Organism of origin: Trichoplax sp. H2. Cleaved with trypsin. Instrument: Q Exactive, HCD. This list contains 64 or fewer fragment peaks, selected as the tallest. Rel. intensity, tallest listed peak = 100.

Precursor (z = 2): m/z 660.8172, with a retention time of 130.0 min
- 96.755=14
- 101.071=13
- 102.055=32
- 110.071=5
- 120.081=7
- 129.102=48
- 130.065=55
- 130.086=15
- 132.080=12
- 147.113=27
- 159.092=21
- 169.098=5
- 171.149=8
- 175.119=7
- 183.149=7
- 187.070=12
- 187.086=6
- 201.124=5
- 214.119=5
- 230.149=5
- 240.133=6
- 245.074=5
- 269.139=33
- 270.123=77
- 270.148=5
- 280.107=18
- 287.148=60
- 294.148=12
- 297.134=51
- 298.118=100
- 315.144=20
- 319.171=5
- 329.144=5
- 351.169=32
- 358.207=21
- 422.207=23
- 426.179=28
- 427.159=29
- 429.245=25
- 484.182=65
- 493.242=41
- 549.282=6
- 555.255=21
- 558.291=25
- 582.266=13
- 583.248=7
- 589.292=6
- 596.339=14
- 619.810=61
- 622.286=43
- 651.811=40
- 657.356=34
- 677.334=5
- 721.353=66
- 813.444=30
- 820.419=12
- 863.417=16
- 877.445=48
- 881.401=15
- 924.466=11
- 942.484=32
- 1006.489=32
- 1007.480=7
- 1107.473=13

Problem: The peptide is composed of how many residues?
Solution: Its length is 12 residues.

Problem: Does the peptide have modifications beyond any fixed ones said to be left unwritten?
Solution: Yes, as follows: oxidation on M11.

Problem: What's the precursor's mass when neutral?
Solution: It is 1319.620 Da, since (m/z − 1.00728) × 2 gives that value.

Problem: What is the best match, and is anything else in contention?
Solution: QWEGVVEAAGM[+15.9949]K, very strong, 99%

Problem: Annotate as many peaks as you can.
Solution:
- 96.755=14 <none>
- 101.071=13 <a(1)>
- 102.055=32 <Imm-E>
- 110.071=5 <none>
- 120.081=7 <none>
- 129.102=48 <y(1)-H2O>
- 130.065=55 <none>
- 130.086=15 <y(1)-NH3>
- 132.080=12 <none>
- 147.113=27 <y(1)>
- 159.092=21 <Imm-W>
- 169.098=5 <none>
- 171.149=8 <none>
- 175.119=7 <none>
- 183.149=7 <none>
- 187.070=12 <internal-EG>
- 187.086=6 <none>
- 201.124=5 <none>
- 214.119=5 <none>
- 230.149=5 <y(2)-CH4SO>
- 240.133=6 <none>
- 245.074=5 <none>
- 269.139=33 <none>
- 270.123=77 <none>
- 270.148=5 <none>
- 280.107=18 <none>
- 287.148=60 <a(2)>
- 294.148=12 <y(2)>
- 297.134=51 <b(2)-H2O>
- 298.118=100 <b(2)-NH3>
- 315.144=20 <b(2)>
- 319.171=5 <none>
- 329.144=5 <internal-EAAG>
- 351.169=32 <y(3)>
- 358.207=21 <y(4)-CH4SO>
- 422.207=23 <y(4)>
- 426.179=28 <b(3)-H2O>
- 427.159=29 <b(3)-NH3>
- 429.245=25 <y(5)-CH4SO>
- 484.182=65 <b(4)-NH3>
- 493.242=41 <y(5)>
- 549.282=6 <none>
- 555.255=21 <none>
- 558.291=25 <y(6)-CH4SO>
- 582.266=13 <b(5)-H2O>
- 583.248=7 <b(5)-NH3>
- 589.292=6 <none>
- 596.339=14 <none>
- 619.810=61 <none>
- 622.286=43 <y(6)>
- 651.811=40 <precursor-H2O++>
- 657.356=34 <y(7)-CH4SO>
- 677.334=5 <none>
- 721.353=66 <y(7)>
- 813.444=30 <y(9)-CH4SO>
- 820.419=12 <y(8)>
- 863.417=16 <none>
- 877.445=48 <y(9)>
- 881.401=15 <none>
- 924.466=11 <none>
- 942.484=32 <y(10)-CH4SO>
- 1006.489=32 <y(10)>
- 1007.480=7 <none>
- 1107.473=13 <none>

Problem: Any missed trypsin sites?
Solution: Zero.

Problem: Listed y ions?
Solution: y1, y2, y3, y4, y5, y6, y7, y8, y9 and y10.

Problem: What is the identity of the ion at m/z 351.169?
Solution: m/z 351.169 is assigned as y(3), that is, the last 3 residues (GMK), charge 1+.